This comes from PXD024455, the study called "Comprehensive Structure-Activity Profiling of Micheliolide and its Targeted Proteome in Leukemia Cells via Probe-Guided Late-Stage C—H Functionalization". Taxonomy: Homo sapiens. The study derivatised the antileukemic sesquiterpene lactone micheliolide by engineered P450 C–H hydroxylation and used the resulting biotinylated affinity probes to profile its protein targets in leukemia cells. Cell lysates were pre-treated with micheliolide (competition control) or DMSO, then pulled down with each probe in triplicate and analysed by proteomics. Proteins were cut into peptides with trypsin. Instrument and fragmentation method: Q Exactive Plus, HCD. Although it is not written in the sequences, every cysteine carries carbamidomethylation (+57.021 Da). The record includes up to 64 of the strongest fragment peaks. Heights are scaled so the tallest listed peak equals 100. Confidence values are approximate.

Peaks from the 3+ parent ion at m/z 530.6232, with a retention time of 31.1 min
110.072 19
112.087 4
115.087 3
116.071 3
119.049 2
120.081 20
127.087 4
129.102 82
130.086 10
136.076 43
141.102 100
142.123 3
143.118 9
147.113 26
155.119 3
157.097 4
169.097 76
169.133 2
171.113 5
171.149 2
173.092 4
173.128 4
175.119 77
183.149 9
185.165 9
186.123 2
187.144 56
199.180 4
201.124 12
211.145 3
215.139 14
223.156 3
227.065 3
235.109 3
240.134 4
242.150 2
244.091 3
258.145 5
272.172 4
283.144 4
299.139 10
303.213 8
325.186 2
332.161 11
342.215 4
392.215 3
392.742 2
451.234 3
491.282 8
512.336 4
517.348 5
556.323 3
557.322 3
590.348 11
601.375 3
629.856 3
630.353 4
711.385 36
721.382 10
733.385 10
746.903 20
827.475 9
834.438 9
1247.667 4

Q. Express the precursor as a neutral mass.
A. With 1.00728 as the proton mass, (m/z − 1.00728) × 3 = 1588.848 Da.

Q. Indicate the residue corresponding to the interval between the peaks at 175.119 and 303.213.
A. Spacing 128.094 -> lysine (K), residue mass 128.095.

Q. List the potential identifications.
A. PAYFQRPENALKR (almost certain)

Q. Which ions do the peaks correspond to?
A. 112.087 imm R-NH3 | 120.081 imm F | 136.076 imm Y | 141.102 a2 | 169.097 b2 | 175.119 y1 | 235.109 internal AY | 244.091 internal EN | 303.213 y2 | 332.161 b3 | 556.323 y9²⁺ | 601.375 y5 | 629.856 y10²⁺ | 630.353 y10²⁺ isotope | 711.385 y11²⁺ | 746.903 y12²⁺ | 827.475 y7

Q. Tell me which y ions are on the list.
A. y1, y2, y5, y7, y9, y10, y11 and y12.

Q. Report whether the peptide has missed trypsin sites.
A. The sequence shows 1: after K12.

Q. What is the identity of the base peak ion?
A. m/z 141.102 corresponds to a2, i.e. the first 2 residues (PA), charge 1+, minus CO.

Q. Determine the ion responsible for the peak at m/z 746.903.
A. For m/z 746.903, the assignment is y12²⁺: the last 12 residues (AYFQRPENALKR), charge 2+.